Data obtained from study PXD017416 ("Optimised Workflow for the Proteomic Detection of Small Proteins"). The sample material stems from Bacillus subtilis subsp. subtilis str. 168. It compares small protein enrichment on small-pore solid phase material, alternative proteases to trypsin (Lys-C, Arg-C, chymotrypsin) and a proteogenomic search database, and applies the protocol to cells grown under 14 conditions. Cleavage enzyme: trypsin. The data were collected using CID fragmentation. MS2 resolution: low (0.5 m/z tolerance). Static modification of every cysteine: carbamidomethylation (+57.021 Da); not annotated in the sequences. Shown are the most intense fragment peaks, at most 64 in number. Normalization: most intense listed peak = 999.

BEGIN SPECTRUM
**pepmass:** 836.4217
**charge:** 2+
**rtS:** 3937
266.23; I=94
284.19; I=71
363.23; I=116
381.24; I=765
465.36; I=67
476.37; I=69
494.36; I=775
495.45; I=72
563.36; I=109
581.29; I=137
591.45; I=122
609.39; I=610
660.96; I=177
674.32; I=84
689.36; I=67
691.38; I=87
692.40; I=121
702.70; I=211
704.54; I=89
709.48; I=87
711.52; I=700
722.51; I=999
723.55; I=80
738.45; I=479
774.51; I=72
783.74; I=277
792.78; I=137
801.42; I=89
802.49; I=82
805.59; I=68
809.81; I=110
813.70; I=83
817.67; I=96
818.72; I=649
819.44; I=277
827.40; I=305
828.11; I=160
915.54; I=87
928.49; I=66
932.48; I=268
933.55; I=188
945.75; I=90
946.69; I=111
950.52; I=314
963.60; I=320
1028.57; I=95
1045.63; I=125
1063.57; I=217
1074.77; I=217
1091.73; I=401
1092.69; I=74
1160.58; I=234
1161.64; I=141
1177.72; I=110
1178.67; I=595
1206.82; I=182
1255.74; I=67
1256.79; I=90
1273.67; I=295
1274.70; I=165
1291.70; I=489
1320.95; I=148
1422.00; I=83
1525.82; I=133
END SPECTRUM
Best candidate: SYTNDQQILDLPHK
Reliability: 99%
Chemical formula: C73H114N20O25
Error: +1.5 ppm
Protein: Glyceraldehyde-3-phosphate dehydrogenase 1 (gapA, P09124)
Position in protein: 180-193
Protein's organism: Bacillus subtilis
Measured neutral mass: 1670.829 Da
Cleavage: one end was not made by the enzyme
Order not shown by the fragments: S1-Y2, Q7-I8
Fragment annotation:
m/z 266.23: y2-H2O
m/z 284.19: y2
m/z 363.23: y3-H2O
m/z 381.24: y3
m/z 476.37: y4-H2O
m/z 494.36: y4
m/z 495.45: y4 13C
m/z 563.36: b5-H2O
m/z 581.29: b5
m/z 591.45: y5-H2O
m/z 609.39: y5
m/z 660.96: y11++
m/z 691.38: b6-H2O
m/z 692.40: b6-NH3
m/z 704.54: y6-H2O
m/z 709.48: b6
m/z 711.52: y12++
m/z 722.51: y6
m/z 723.55: y6 13C
m/z 819.44: b7-H2O
m/z 827.40: parent-H2O++
m/z 932.48: b8-H2O
m/z 933.55: b8-H2O 13C
m/z 946.69: y8-NH3
m/z 950.52: b8
m/z 963.60: y8
m/z 1045.63: b9-H2O
m/z 1063.57: b9
m/z 1091.73: y9
m/z 1092.69: y9 13C
m/z 1160.58: b10-H2O
m/z 1161.64: b10-H2O 13C
m/z 1178.67: b10
m/z 1206.82: y10
m/z 1273.67: b11-H2O
m/z 1291.70: b11
m/z 1525.82: b13